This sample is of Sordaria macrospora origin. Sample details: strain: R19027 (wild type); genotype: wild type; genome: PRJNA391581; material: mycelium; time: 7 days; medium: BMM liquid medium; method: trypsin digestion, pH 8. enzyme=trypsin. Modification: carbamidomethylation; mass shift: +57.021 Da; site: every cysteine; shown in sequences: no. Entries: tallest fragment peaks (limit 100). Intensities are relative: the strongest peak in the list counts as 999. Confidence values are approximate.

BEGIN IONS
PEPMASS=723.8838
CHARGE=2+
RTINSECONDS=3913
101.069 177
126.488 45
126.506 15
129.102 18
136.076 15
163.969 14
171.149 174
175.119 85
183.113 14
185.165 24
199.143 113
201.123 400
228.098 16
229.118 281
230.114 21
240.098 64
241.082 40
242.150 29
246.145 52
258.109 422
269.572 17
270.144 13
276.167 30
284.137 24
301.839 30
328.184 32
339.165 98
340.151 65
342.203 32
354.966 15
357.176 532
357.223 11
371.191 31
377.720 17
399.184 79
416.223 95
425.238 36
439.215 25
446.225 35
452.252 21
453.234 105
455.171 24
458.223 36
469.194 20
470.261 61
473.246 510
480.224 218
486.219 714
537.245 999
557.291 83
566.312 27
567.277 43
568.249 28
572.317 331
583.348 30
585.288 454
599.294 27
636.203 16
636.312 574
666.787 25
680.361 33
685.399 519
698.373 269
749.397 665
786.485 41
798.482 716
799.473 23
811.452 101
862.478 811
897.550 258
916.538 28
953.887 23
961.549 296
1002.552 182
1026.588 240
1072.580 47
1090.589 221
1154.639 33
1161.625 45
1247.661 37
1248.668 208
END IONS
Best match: DIQEVILVGGM[Oxidation]TR (prob. 99%)
Theoretical neutral mass: 1445.7548 Da
Mass error: -1.2 ppm
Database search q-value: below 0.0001
Protein: Iron-sulfur cluster biogenesis chaperone, mitochondrial (SMACR_03781, A0A8S8ZHR6)
Position in protein: 371-383
Neutral mass: 1445.753 Da
Order not shown by the fragments: D1-I2, G10-M11
Assigned peaks:
- 175.119: y1
- 276.167: y2
- 480.224: y4
- 537.245: y5
- 636.312: y6
- 749.397: y7
- 862.478: y8
- 961.549: y9
- 1090.589: y10
- 229.118: b2
- 357.176: b3
- 486.219: b4
- 585.288: b5
- 698.373: b6
- 811.452: b7
- 416.223: y4-CH4SO
- 473.246: y5-CH4SO
- 572.317: y6-CH4SO
- 685.399: y7-CH4SO
- 798.482: y8-CH4SO
- 897.550: y9-CH4SO
- 1026.588: y10-CH4SO
- 1072.580: y10-H2O
- 339.165: b3-H2O
- 340.151: b3-NH3
- 469.194: b4-NH3
- 567.277: b5-H2O
- 680.361: b6-H2O
- 201.123: a2
- 458.223: a4
- 557.291: a5
- 230.114: internal QE-CO
- 240.098: internal QE-H2O
- 242.150: internal IQ
- 258.109: internal QE
- 342.203: internal EVI
- 371.191: internal IQE
- 470.261: internal IQEV
- 101.069: immonium Q